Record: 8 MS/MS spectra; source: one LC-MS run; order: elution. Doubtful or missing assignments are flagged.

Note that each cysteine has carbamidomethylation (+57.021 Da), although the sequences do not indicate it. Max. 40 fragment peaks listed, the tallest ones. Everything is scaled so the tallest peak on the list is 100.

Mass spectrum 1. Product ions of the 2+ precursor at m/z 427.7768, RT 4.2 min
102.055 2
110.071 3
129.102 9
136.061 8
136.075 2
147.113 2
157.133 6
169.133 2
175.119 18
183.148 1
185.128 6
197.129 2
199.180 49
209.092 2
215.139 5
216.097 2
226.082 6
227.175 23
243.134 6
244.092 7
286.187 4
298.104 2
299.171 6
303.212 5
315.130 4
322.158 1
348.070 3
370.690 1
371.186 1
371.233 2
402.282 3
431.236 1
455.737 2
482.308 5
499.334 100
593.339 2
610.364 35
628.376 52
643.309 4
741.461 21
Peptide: LLEPVKR (leaning); else ILEPVKR (doubtful)
Peak labels, taking the likeliest candidate: [(175.119, "y1"), (303.212, "y2"), (402.282, "y3"), (499.334, "y4"), (628.376, "y5"), (741.461, "y6"), (371.233, "y6(2+)"), (227.175, "b2"), (286.187, "y2-17"), (482.308, "y4-17"), (610.364, "y5-18"), (199.180, "a2"), (169.133, "internal-PV-28"), (197.129, "internal-PV"), (215.139, "internal-LE-28"), (243.134, "internal-LE"), (102.055, "Imm-E")]

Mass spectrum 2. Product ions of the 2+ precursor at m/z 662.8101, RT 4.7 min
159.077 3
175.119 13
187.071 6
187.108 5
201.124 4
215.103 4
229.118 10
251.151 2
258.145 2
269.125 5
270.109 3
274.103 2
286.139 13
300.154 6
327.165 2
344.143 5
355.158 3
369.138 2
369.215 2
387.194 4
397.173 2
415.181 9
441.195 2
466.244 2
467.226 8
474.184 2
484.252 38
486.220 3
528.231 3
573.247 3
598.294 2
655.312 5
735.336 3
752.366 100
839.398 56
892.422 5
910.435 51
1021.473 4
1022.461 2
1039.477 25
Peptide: ADVEASPGNPPDR (confident)
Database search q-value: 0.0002
Peak labels: [(175.119, "y1"), (387.194, "y3"), (484.252, "y4"), (598.294, "y5"), (655.312, "y6"), (752.366, "y7"), (839.398, "y8"), (910.435, "y9"), (1039.477, "y10"), (187.071, "b2"), (286.139, "b3"), (415.181, "b4"), (486.220, "b5"), (573.247, "b6"), (466.244, "y4-18"), (467.226, "y4-17"), (735.336, "y7-17"), (892.422, "y9-18"), (1021.473, "y10-18"), (1022.461, "y10-17"), (397.173, "b4-18"), (159.077, "a2"), (258.145, "a3"), (187.108, "internal-DV-28"), (201.124, "internal-VE-28"), (215.103, "internal-DV"), (229.118, "internal-VE"), (269.125, "internal-PGN"), (300.154, "internal-VEA"), (344.143, "internal-DVE")]

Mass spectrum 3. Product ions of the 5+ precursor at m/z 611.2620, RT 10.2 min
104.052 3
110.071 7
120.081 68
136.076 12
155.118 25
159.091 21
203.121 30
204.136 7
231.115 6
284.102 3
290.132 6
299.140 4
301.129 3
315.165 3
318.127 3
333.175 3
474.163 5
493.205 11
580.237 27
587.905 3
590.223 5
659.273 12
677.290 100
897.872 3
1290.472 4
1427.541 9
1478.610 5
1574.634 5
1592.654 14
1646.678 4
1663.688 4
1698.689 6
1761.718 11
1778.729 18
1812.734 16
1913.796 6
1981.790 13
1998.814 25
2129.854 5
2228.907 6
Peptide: VMWNTAVHSEFMHDHADYGFPSCEGK (fairly confident)
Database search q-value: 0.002
Peak labels: [(204.136, "y2"), (333.175, "y3"), (493.205, "y4"), (580.237, "y5"), (677.290, "y6"), (231.115, "b2"), (2228.907, "b19"), (315.165, "y3-18"), (659.273, "y6-18"), (203.121, "a2"), (290.132, "internal-MW-28"), (301.129, "internal-WN"), (318.127, "internal-MW"), (474.163, "internal-PSCE"), (104.052, "Imm-M"), (110.071, "Imm-H"), (120.081, "Imm-F"), (136.076, "Imm-Y"), (159.091, "Imm-W")]

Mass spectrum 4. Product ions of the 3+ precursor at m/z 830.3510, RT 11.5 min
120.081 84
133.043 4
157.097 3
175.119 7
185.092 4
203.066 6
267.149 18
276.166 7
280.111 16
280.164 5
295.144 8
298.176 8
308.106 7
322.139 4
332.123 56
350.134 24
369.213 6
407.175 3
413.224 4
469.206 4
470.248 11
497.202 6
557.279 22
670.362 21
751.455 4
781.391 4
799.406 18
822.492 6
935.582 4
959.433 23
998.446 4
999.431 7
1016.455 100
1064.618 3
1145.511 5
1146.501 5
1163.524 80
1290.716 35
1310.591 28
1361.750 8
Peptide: CFVYSNGLMDHLCVCEEGGNK (tentative)
Peak labels: [(308.106, "b2"), (407.175, "b3"), (133.043, "a1"), (280.111, "a2"), (120.081, "Imm-F")]

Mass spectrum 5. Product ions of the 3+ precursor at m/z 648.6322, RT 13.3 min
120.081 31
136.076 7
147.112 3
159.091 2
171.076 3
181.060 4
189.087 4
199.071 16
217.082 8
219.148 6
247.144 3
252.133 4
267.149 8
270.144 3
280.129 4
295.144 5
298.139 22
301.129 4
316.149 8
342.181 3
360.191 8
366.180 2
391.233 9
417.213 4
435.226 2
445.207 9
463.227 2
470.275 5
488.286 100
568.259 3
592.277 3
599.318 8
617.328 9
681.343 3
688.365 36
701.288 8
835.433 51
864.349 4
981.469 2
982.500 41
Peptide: HYSPTDYVNWLEEYK (fairly confident)
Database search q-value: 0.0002
Peak labels: [(147.112, "y1"), (568.259, "y4"), (681.343, "y5"), (981.469, "y7"), (301.129, "b2"), (701.288, "b6"), (864.349, "b7"), (136.076, "Imm-Y"), (159.091, "Imm-W")]

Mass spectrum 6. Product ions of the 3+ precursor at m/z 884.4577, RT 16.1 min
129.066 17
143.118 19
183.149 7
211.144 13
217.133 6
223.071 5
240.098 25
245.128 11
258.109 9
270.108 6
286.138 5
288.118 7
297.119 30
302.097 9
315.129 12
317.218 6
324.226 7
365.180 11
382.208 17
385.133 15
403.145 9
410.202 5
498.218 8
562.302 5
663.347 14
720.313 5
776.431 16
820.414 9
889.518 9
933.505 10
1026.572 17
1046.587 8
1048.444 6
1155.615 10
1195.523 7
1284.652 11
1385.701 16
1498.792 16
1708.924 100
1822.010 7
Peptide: EQGIDGETLPLLTEEHLLTNMGLK (confident)
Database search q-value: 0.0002
Peak labels: [(317.218, "y3"), (562.302, "y5"), (663.347, "y6"), (776.431, "y7"), (889.518, "y8"), (1026.572, "y9"), (1155.615, "y10"), (1284.652, "y11"), (1385.701, "y12"), (1498.792, "y13"), (1708.924, "y15"), (1822.010, "y16"), (258.109, "b2"), (315.129, "b3"), (240.098, "b2-18"), (297.119, "b3-18"), (410.202, "b4-18"), (183.149, "internal-LP-28"), (211.144, "internal-LP"), (270.108, "internal-GET-18"), (286.138, "internal-GID"), (288.118, "internal-GET"), (302.097, "internal-DGE"), (324.226, "internal-LPL"), (403.145, "internal-DGET")]

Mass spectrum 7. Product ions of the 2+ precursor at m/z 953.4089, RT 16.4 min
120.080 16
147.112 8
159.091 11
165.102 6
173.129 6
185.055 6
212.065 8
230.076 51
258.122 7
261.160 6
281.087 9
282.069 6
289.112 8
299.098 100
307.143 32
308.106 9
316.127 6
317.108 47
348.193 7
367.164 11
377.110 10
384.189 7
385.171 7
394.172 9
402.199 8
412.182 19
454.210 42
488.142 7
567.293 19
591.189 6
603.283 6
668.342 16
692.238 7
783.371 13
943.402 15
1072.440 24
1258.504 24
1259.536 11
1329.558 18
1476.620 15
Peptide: DNSIFAWECDTLFCK (confident)
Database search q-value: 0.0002
Peak labels: [(147.112, "y1"), (307.143, "y2"), (454.210, "y3"), (567.293, "y4"), (668.342, "y5"), (783.371, "y6"), (943.402, "y7"), (1072.440, "y8"), (1329.558, "y10"), (1476.620, "y11"), (230.076, "b2"), (317.108, "b3"), (212.065, "b2-18"), (299.098, "b3-18"), (412.182, "b4-18"), (289.112, "a3"), (258.122, "internal-AW"), (261.160, "internal-IF"), (308.106, "internal-FC"), (316.127, "internal-WE"), (348.193, "internal-SIF"), (377.110, "internal-CDT"), (591.189, "internal-WECD"), (120.080, "Imm-F"), (159.091, "Imm-W")]

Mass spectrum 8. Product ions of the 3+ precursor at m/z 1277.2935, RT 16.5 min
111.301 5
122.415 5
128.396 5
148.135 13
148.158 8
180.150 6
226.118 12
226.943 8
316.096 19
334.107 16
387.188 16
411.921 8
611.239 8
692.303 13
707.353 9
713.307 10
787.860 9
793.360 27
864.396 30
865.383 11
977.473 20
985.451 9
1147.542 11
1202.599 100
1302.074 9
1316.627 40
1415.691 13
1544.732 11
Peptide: EGM(+15.99)YIAEEIHNTGLLSALDLVEVNPQLATSEEEAK (fairly confident)
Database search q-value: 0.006
Peak labels: [(692.303, "y6"), (793.360, "y7"), (864.396, "y8"), (977.473, "y9"), (1202.599, "y11"), (1316.627, "y12"), (1415.691, "y13"), (1544.732, "y14"), (334.107, "b3"), (787.860, "b14(2+)"), (316.096, "b3-18"), (226.118, "internal-PQ"), (387.188, "internal-SALD")]

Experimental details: Protein digestion was performed with trypsin. Analysis was carried out on Orbitrap Fusion Lumos.